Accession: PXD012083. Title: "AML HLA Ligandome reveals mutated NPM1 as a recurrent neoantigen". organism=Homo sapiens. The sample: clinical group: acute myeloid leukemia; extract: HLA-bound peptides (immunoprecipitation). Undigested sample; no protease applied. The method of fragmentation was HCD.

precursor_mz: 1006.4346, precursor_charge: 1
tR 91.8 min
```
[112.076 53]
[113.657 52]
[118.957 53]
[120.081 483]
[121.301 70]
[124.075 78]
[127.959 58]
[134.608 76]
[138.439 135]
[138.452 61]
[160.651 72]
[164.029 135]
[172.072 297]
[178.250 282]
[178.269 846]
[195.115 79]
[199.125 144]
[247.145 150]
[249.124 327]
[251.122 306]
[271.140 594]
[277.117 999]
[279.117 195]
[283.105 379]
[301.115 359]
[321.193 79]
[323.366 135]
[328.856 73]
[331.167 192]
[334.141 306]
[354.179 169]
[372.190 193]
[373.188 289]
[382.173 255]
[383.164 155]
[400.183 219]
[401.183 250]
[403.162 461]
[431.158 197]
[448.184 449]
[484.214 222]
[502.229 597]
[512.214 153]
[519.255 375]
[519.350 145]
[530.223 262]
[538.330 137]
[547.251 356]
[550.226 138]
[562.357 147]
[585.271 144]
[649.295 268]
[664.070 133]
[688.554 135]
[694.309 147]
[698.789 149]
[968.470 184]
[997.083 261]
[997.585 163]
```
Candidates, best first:
1. FEGNVFMY - 95%
Modifications: none | Molecular formula: C48H63N9O13S | Theoretical neutral mass: 1005.4266 Da | Matched intensity: 39% | Backbone bonds with an ion: 5 of 7 | Organism: Homo sapiens
Fragment annotation: 277.117 b2, 334.141 b3, 448.184 b4, 547.251 b5, 694.309 b6, 431.158 b4-17, 530.223 b5-17, 249.124 a2, 519.255 a5, 271.140 int(GNV), 283.105 int(EGN-18), 301.115 int(EGN), 400.183 int(EGNV), 120.081 imm. F